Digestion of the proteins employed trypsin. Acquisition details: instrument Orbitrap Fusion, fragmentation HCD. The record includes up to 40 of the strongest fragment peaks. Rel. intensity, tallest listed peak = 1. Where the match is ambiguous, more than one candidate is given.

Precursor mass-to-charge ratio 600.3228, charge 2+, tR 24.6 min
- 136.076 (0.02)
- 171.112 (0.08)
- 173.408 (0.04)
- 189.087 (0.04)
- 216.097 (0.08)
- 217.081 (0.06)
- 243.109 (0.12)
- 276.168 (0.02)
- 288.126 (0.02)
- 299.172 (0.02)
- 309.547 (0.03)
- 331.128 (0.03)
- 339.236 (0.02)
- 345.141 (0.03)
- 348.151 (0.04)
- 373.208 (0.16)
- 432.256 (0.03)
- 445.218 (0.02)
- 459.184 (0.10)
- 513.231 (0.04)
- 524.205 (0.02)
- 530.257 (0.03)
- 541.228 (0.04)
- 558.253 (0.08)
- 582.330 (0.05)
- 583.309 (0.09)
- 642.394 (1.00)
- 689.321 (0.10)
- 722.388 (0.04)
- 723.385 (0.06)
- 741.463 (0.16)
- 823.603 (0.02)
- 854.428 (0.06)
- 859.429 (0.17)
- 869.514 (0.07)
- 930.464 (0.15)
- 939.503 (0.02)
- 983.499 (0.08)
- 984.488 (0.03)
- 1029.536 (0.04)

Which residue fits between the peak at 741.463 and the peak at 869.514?
The gap amounts to 128.051; the matching residue is glutamine (Q) at residue mass 128.059.

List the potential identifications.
{"SENQVPLGVTR": "firm"}

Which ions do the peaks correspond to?
ion	m/z
int LG	171.112
a2+	189.087
b2+	217.081
int NQ	243.109
y2+	276.168
b3+	331.128
y4+	432.256
b4+	459.184
a5+	530.257
b5-NH3+	541.228
b5+	558.253
y6+	642.394
y7+	741.463
y8+	869.514